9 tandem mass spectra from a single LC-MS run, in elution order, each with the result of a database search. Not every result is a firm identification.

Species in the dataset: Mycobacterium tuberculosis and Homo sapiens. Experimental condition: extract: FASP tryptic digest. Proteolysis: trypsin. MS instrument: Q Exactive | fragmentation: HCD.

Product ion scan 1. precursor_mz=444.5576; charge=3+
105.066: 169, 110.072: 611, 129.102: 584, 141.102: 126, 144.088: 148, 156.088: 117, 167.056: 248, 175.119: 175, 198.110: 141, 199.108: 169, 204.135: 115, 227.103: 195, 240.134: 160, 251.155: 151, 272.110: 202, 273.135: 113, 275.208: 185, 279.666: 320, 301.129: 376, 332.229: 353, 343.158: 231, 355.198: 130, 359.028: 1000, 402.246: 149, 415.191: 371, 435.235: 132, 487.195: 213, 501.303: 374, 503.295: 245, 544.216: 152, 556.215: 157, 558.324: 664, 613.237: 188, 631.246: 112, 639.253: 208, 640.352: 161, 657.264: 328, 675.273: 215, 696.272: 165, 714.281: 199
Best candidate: HYE(cam)GSTVPEKK
Assignment confidence: 65%
Could also be: HYEGSTVPE(cam)KK (prob. 5%); something else (prob. 30%)
Measured neutral mass: 1330.651 Da
Peak identities, taking the likeliest candidate:
  275.208 y2 +KK
  501.303 y4 +PE
  251.155 y4++
  301.129 b2 +HY
  487.195 b3 +E(cam)
  544.216 b4 +G
  631.246 b5 +S
  129.102 y1-H2O
  613.237 b5-H2O
  714.281 b6-H2O
  273.135 a2
  355.198 int. PEK
  110.072 immonium H

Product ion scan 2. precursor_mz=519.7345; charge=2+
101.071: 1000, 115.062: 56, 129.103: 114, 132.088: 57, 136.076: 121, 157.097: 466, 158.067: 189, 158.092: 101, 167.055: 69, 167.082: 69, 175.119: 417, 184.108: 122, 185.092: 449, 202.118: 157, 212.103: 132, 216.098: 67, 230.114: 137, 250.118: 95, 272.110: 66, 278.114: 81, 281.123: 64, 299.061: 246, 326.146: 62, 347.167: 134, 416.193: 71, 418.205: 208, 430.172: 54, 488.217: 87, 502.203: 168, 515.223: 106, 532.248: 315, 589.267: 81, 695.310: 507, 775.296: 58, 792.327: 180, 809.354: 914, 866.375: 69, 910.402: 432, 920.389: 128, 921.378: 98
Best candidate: (cam)-ATNYNAGDR
Assignment confidence: 85%
Could also be: something else (prob. 15%)
Calculated mass: 1037.4526 Da
Backbone bonds with an ion: 7 of 8
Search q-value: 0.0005
Measured neutral mass: 1037.454 Da
Peak identities:
  175.119 y1 +R
  347.167 y3 +GD
  418.205 y4 +A
  532.248 y5 +N
  695.310 y6 +Y
  809.354 y7 +N
  910.402 y8 +T
  230.114 b2 +(cam)-AT
  158.092 y1-NH3
  515.223 y5-NH3
  792.327 y7-NH3
  212.103 b2-H2O
  326.146 b3-H2O
  101.071 a1
  202.118 a2
  216.098 int. TN
  250.118 int. NY-CO
  278.114 int. NY
  136.076 immonium Y

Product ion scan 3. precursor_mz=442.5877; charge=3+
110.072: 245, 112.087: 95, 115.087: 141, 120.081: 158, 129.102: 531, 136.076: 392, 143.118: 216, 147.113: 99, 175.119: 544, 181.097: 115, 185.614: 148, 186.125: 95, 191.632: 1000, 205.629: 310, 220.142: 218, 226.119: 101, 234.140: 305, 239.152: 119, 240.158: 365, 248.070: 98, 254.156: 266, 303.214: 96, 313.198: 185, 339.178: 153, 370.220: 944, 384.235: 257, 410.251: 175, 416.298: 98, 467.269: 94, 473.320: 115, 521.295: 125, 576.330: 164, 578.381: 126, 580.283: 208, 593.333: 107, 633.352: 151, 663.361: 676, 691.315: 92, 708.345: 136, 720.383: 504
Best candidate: (cam)-VRGPPVSC(cam)IKR
Assignment confidence: 50%
Could also be: something else (prob. 50%)
Measured neutral mass: 1324.741 Da
Peak identities:
  175.119 y1 +R
  303.214 y2 +K
  416.298 y3 +I
  576.330 y4 +C(cam)
  663.361 y5 +S
  313.198 b2 +(cam)-VR
  370.220 b3 +G
  185.614 b3++
  467.269 b4 +P
  234.140 b4++
  129.102 a1
  112.087 immonium R-NH3

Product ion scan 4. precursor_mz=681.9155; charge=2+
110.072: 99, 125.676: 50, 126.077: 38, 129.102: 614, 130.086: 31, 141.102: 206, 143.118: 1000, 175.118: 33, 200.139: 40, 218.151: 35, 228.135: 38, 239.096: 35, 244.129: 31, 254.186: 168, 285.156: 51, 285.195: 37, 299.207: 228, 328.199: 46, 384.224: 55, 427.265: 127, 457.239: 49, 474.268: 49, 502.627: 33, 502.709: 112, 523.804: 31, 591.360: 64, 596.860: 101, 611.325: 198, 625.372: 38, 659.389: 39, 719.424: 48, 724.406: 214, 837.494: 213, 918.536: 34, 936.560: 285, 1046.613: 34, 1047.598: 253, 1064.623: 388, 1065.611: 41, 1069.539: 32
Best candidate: (cam)-LKQVLLHQQAK
Assignment confidence: 55%
Could also be: LK(cam)QVLLHQQAK (prob. 20%); something else (prob. 25%)
Measured neutral mass: 1361.816 Da
Peak identities, taking the likeliest candidate:
  218.151 y2 +AK
  474.268 y4 +QQ
  611.325 y5 +H
  724.406 y6 +L
  837.494 y7 +L
  936.560 y8 +V
  1064.623 y9 +Q
  596.860 y10++ +K
  299.207 b2 +(cam)-LK
  427.265 b3 +Q
  129.102 y1-H2O
  130.086 y1-NH3
  200.139 y2-H2O
  328.199 y3-H2O
  457.239 y4-NH3
  1047.598 y9-NH3
  143.118 a1
  228.135 int. QV
  110.072 immonium H

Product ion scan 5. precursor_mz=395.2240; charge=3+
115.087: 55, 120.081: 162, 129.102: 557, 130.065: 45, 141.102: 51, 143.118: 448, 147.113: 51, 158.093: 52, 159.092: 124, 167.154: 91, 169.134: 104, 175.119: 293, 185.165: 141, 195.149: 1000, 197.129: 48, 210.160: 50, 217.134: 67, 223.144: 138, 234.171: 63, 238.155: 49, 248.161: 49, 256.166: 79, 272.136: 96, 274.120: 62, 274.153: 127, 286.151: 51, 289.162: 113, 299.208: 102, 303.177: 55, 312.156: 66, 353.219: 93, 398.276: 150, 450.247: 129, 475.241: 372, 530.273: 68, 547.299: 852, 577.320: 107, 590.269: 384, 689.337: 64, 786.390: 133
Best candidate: (cam)-IKVPVDWNR
Assignment confidence: 55%
Could also be: IK(cam)VPVDWNR (prob. 15%); something else (prob. 30%)
Measured neutral mass: 1182.650 Da
Peak identities, taking the likeliest candidate:
  175.119 y1 +R
  289.162 y2 +N
  475.241 y3 +W
  590.269 y4 +D
  689.337 y5 +V
  786.390 y6 +P
  299.208 b2 +(cam)-IK
  398.276 b3 +V
  158.093 y1-NH3
  272.136 y2-NH3
  141.102 b2-H2O++
  143.118 a1
  312.156 int. PVD
  159.092 immonium W

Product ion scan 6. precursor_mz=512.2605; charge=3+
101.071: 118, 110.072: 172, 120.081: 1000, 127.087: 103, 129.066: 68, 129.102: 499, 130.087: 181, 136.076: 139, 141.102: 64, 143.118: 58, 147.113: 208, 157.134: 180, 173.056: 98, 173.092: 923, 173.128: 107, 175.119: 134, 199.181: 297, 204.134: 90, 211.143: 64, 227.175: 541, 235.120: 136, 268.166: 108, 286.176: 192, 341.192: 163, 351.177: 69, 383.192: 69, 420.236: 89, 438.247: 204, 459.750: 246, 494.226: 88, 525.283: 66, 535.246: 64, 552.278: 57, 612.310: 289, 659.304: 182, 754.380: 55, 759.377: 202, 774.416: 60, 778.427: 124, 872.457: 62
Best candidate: (carb)-SKEFQLFSSPHGK
Assignment confidence: 80%
Could also be: SK(carb)EFQLFSSPHGK (prob. 10%)
Measured neutral mass: 1533.760 Da
Peak identities, taking the likeliest candidate:
  147.113 y1 +K
  204.134 y2 +G
  341.192 y3 +H
  438.247 y4 +P
  525.283 y5 +S
  612.310 y6 +S
  759.377 y7 +F
  872.457 y8 +L
  535.246 b4
  129.102 y1-H2O
  130.087 y1-NH3
  420.236 y4-H2O
  101.071 immonium Q
  110.072 immonium H
  120.081 immonium F

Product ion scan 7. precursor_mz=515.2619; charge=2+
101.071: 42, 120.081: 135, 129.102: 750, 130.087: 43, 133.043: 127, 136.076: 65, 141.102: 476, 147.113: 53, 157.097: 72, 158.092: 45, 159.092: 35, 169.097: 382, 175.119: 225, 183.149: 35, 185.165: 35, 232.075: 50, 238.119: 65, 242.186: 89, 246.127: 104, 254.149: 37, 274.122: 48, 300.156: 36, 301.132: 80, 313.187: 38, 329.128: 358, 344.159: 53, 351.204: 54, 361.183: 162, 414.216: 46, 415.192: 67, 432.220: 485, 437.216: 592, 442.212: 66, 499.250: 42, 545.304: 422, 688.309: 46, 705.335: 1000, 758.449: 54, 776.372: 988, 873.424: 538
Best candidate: (carb)-IPAC(cam)IAGER
Assignment confidence: 90%
Calculated mass: 1028.5073 Da
Backbone bonds with an ion: 7 of 8
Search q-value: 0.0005
Measured neutral mass: 1028.509 Da
Peak identities:
  175.119 y1 +R
  361.183 y3 +GE
  432.220 y4 +A
  545.304 y5 +I
  705.335 y6 +C(cam)
  776.372 y7 +A
  873.424 y8 +P
  437.216 y8++
  157.097 b1 +(carb)-I
  254.149 b2 +P
  158.092 y1-NH3
  344.159 y3-NH3
  415.192 y4-NH3
  688.309 y6-NH3
  129.102 a1
  141.102 int. PA-CO
  169.097 int. PA
  232.075 int. AC(cam)
  246.127 int. C(cam)I-CO
  274.122 int. C(cam)I
  329.128 int. PAC(cam)
  442.212 int. PAC(cam)I
  133.043 immonium C(cam)

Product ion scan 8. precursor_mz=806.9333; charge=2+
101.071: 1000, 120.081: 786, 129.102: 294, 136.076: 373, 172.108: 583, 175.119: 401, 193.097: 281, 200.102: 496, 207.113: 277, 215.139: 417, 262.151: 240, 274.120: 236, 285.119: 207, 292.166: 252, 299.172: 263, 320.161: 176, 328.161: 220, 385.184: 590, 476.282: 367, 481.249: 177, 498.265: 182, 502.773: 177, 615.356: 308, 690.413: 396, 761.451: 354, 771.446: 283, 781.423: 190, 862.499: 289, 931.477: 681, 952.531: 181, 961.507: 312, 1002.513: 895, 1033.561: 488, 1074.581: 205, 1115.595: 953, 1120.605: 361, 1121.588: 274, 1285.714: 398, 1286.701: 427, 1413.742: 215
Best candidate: (cam)-AAQGLLAC(cam)GVAQGALR
Assignment confidence: 70%
Could also be: something else (prob. 30%)
Measured neutral mass: 1611.852 Da
Peak identities:
  175.119 y1 +R
  615.356 y6
  771.446 y8 +GV
  931.477 y9 +C(cam)
  1002.513 y10 +A
  1115.595 y11 +L
  1285.714 y13 +GL
  200.102 b2 +(cam)-AA
  328.161 b3 +Q
  385.184 b4 +G
  498.265 b5 +L
  101.071 a1
  172.108 a2
  299.172 int. QGL

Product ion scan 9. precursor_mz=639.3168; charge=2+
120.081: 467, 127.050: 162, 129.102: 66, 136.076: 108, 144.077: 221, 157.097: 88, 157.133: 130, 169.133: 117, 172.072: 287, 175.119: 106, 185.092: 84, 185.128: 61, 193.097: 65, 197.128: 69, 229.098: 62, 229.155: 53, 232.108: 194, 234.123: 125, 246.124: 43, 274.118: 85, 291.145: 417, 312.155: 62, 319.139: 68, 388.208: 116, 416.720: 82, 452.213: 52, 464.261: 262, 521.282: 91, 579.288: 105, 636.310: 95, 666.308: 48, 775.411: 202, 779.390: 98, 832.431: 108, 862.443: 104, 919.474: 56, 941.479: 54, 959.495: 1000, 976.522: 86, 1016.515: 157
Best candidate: no confident match
Measured neutral mass: 1276.619 Da